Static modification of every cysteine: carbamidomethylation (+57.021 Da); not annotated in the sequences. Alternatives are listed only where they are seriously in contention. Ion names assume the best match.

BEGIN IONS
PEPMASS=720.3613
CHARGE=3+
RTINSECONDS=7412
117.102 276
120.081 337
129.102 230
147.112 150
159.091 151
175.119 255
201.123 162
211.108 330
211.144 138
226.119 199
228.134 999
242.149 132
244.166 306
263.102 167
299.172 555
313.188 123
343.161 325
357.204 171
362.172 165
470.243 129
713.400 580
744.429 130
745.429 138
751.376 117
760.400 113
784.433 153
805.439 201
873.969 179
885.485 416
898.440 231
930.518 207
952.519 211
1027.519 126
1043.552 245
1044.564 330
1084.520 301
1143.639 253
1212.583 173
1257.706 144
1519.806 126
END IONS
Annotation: y1-H2O = 129.10, y1 = 147.11, Imm-W = 159.09, b2-NH3 = 211.11, GAP internal = 226.12, b2 = 228.13, y2 = 244.17, b3 = 343.16, y7++ = 357.20, PLMGA internal = 470.24, y7 = 713.40, y8 = 784.43, y9 = 885.49
Rank 1: VQDITWTDDTVTAPLMGAPK
How sure: 0.90
Mods: none
Elemental formula: C95H151N23O32S
Theoretical neutral mass: 2158.0616 Da
Mass error: +0.2 ppm
Bond coverage: 7 of 19
From protein: Uncharacterized protein (DPMN_150648, A0A9D4J664)
Measured neutral mass: 2158.062 Da

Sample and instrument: Sample origin: Dreissena rostriformis bugensis. Digestive gland lysed in urea/thiourea/CHAPS buffer, sonicated, reduced, alkylated and trypsin-digested in solution; nano-LC on PepMap C18 (50 cm) with 170 min gradient; Q Exactive HF-X data-dependent acquisition, top 15. Conditions of this sample: material: digestive gland. Proteins were cut into peptides with trypsin. The instrument in this experiment was Q Exactive HF-X.